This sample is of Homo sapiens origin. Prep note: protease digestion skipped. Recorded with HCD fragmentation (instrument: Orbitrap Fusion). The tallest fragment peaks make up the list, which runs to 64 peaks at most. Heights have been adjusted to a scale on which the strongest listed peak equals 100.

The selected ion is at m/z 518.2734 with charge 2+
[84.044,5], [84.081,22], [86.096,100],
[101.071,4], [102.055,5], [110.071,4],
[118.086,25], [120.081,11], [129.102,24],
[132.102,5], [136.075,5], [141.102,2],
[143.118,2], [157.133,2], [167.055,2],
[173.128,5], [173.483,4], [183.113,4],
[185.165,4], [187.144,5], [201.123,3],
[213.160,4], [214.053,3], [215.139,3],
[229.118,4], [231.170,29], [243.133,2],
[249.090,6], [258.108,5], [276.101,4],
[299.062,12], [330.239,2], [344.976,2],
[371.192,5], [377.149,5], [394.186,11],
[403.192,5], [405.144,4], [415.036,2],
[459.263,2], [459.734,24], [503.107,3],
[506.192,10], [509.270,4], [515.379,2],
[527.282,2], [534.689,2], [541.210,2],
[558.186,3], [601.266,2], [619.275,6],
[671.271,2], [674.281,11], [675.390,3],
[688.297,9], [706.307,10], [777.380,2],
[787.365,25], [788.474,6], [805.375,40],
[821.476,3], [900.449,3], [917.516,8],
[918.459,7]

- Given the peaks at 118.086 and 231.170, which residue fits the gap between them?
  The interval measures 113.084 and matches leucine or isoleucine (L/I), residue mass 113.084.

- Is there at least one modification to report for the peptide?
  Yes. Mods: oxidation on M2.

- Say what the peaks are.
  84.044,imm(E-H2O)
86.096,imm(L/I)
101.071,imm(Q)
102.055,imm(E)
118.086,y_1
173.128,internal LS-CO
183.113,internal LS-H2O
201.123,internal LS
213.160,y_2-H2O
215.139,internal EL-CO
231.170,y_2
243.133,internal EL
249.090,b_2
258.108,internal QE
276.101,internal M[Oxidation]Q
330.239,y_3
371.192,internal QEL
377.149,b_3
405.144,internal M[Oxidation]QE
506.192,b_4
509.270,parent-H2O++
601.266,b_5-H2O
619.275,b_5
688.297,b_6-H2O
706.307,b_6
777.380,a_7
787.365,b_7-H2O
805.375,b_7
900.449,b_8-H2O
918.459,b_8

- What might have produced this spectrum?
  TM[Oxidation]QELSVLV
P(correct): 0.99

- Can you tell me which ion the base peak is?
  What appears at m/z 86.096 is imm(L/I), namely the immonium ion of leucine or isoleucine.

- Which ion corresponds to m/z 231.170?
  Peak at m/z 231.170, assigned y_2: the last 2 residues (LV), charge 1+.

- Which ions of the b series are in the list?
  b2, b3, b4, b5, b6, b7 and b8.